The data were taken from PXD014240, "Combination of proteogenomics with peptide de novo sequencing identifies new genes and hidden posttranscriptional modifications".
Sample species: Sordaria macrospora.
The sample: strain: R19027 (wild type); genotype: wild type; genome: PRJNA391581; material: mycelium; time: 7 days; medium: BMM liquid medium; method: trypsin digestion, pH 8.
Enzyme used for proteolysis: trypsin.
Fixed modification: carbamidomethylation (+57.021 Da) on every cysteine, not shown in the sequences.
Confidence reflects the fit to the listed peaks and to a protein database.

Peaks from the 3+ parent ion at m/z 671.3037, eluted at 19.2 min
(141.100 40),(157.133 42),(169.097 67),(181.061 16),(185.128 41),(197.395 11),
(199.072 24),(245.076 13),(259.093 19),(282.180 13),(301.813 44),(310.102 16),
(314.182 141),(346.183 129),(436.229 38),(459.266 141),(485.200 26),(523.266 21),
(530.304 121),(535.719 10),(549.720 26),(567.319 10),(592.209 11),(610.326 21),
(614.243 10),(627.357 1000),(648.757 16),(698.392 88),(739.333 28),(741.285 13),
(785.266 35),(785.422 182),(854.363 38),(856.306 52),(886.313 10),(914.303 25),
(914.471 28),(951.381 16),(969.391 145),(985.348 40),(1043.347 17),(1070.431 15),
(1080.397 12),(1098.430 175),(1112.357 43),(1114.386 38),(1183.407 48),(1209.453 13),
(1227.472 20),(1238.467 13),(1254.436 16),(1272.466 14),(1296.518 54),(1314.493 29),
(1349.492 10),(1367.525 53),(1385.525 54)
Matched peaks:
| m/z | ion |
|---|---|
| 346.183 | y4+ |
| 459.266 | y5+ |
| 530.304 | y6+ |
| 627.357 | y7+ |
| 314.182 | y7++ |
| 698.392 | y8+ |
| 785.422 | y9+ |
| 914.471 | y10+ |
| 185.128 | b2+ |
| 436.229 | b5+ |
| 523.266 | b6+ |
| 739.333 | b8+ |
| 854.363 | b9+ |
| 969.391 | b10+ |
| 485.200 | b10++ |
| 1098.430 | b11+ |
| 549.720 | b11++ |
| 1227.472 | b12+ |
| 614.243 | b12++ |
| 1314.493 | b13+ |
| 1385.525 | b14+ |
| 610.326 | y7-NH3+ |
| 951.381 | b10-H2O+ |
| 1209.453 | b12-H2O+ |
| 648.757 | b13-H2O++ |
| 1367.525 | b14-H2O+ |
| 157.133 | a2+ |
| 1070.431 | a11+ |
| 169.097 | AP internal |
| 245.076 | DE internal |
| 259.093 | EE internal |
| 282.180 | PAL internal |
Call: IAGGHSTDDDEESAPALGGGR
Conf.: 99%
Chemical formula: C80H126N26O35
Precursor mass error: +0.7 ppm
Bond coverage: 13 of 20
Protein match: ER lumen protein retaining receptor (SMACR_02932, A0A8S9A0C5)
Location: 252-272
Protein's organism: Sordaria macrospora
Precursor neutral mass: 2010.889 Da
Residues whose order the peaks leave open: I1-A2, G3-H5, T7-D8, G18-R21